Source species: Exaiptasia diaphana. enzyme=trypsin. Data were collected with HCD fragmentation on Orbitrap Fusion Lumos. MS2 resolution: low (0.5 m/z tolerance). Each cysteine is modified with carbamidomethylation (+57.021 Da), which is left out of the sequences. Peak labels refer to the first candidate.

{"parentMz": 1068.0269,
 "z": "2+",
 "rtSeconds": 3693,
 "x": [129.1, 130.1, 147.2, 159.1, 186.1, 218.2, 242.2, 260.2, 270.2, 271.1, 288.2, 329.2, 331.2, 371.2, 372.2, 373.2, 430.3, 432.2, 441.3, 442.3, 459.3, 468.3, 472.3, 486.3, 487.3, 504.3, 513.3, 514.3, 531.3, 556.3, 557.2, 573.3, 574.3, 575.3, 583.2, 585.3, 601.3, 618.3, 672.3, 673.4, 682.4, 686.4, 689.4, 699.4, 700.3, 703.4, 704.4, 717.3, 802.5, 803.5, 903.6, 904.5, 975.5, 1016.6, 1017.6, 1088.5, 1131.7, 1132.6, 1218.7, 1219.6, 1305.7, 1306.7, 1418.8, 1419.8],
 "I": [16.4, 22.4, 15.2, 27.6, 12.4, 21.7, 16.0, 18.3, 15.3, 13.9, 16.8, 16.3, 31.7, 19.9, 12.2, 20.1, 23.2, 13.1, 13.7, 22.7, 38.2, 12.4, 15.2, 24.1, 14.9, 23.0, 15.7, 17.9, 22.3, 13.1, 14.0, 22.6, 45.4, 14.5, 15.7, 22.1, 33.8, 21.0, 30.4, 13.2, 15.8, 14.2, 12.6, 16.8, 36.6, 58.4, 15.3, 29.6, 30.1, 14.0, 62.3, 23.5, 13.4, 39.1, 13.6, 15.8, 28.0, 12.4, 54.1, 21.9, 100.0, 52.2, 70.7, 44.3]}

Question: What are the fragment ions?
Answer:
y1+	147.2
y2+	218.2
y3+	331.2
y4+	459.3
y5+	574.3
y6+	703.4
y7+	802.5
y8+	903.6
y9+	1016.6
y10+	1131.7
y11+	1218.7
y12+	1305.7
y13+	1418.8
b2+	288.2
b4+	504.3
b5+	618.3
b6+	717.3
y1-H2O+	129.1
y1-NH3+	130.1
y4-H2O+	441.3
y4-NH3+	442.3
y5-H2O+	556.3
y6-NH3+	686.4
b2-H2O+	270.2
b3-H2O+	371.2
b4-H2O+	486.3
b5-NH3+	601.3
b6-H2O+	699.4
b6-NH3+	700.3
a2+	260.2
a6+	689.4
y5-NH3+ or y10-H2O++	557.2
y5+ M+1	575.3
y6+ M+1	704.4
y7+ M+1	803.5
y8+ M+1	904.5
y9+ M+1	1017.6
y10+ M+1	1132.6
y11+ M+1	1219.6
y12+ M+1	1306.7
y13+ M+1	1419.8

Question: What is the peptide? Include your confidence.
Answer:
- WTTDNVLSSDITVEDQIAK: high

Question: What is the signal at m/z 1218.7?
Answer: The peak at m/z 1218.7 is y11+: the last 11 residues (SDITVEDQIAK), charge 1+.

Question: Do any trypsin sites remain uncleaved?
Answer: No, none.

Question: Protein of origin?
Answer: Voltage-dependent anion-selective channel protein 2 (A0A913WQV4), residues 76 to 94.